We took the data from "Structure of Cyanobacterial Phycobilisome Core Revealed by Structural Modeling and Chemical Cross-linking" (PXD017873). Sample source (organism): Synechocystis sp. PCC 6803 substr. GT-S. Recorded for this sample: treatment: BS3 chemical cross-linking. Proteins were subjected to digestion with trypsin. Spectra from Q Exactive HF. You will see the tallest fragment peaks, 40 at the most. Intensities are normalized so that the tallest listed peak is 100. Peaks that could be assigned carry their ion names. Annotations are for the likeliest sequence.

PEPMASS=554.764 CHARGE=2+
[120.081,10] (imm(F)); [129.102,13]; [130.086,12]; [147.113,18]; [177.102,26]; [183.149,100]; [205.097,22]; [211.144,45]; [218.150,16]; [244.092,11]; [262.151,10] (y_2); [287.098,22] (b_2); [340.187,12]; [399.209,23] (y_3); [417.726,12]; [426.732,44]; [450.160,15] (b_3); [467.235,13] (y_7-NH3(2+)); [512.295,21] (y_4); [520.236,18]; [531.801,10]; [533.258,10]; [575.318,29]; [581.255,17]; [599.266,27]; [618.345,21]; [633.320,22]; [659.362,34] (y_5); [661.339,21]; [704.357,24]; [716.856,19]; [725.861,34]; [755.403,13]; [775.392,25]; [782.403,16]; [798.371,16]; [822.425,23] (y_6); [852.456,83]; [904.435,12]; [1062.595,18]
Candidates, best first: {"(+43.01)-DQYFIHSR": "80%", "anything else": "20%"}